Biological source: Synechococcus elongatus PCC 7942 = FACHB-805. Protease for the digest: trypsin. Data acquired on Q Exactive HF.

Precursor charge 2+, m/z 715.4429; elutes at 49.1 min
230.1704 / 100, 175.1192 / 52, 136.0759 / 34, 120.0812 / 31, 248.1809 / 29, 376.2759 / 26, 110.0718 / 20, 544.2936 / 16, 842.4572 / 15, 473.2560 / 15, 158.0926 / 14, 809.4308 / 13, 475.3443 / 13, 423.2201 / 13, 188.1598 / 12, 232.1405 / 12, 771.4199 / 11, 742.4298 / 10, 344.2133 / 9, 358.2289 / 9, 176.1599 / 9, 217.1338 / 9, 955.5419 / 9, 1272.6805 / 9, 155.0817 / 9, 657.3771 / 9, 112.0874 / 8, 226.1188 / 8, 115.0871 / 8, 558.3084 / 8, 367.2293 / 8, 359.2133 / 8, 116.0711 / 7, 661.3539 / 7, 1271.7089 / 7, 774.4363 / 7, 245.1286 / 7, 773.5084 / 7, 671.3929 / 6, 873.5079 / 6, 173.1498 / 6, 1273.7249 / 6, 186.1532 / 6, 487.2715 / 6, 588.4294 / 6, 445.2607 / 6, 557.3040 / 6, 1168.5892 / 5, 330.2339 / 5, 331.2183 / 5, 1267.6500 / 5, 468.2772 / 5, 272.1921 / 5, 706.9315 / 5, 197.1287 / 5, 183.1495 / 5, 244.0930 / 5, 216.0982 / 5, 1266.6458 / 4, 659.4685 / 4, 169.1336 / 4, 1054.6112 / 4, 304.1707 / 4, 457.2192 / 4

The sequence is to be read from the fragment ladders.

Charge 2+ and m/z 715.4429 put the neutral mass of the precursor at 1428.871 Da.

y-ion ladder, read starting at the C-terminus, from H2O plus a proton (19.018):
y1 376.2759: +357.2581 = K(+229.16)
y2 475.3443: +99.0684 = V
y3 588.4294: +113.0851 = L/I
y4 659.4685: +71.0391 = A
y5 773.5084: +114.0399 = N
Subtract the last y ion from the whole peptide (MH+): 656.37 = a stretch of undetermined residues

We read the b series from the N-terminus, starting from a proton (1.007):
b1 344.2133: +343.2060 = N with the terminal +229.16
b2 473.2560: +129.0427 = E
b3 544.2936: +71.0376 = A
b4 657.3771: +113.0835 = L/I
b5 771.4199: +114.0428 = N
b6 842.4572: +71.0373 = A
b7 955.5419: +113.0847 = L/I
b8 1054.6112: +99.0693 = V
Between the last b ion and the whole peptide (MH+ - H2O): 357.26 = K(+229.16)

With a calculated mass of 1428.871 Da, (tmt)-NEALNAIVK(tmt) is the matched peptide. Telling L from I takes more than these masses.

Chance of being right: 99%
Peak identities:
- 230.1704: tag ion
- 330.2339: y4(2+)
- 344.2133: b1
- 376.2759: y1
- 445.2607: a2
- 473.2560: b2
- 475.3443: y2
- 544.2936: b3
- 588.4294: y3
- 657.3771: b4
- 659.4685: y4
- 706.9315: prec-NH3(2+)
- 771.4199: b5
- 773.5084: y5
- 842.4572: b6
- 955.5419: b7
- 1054.6112: b8
Another precursor seems to contribute: (tmt)-QMATLVPVEGR, 2+, precursor 715.41. Ions: y1 175.1192, y2 232.1405, y5 557.3040, b4 661.3539, b5 774.4363, b6 873.5079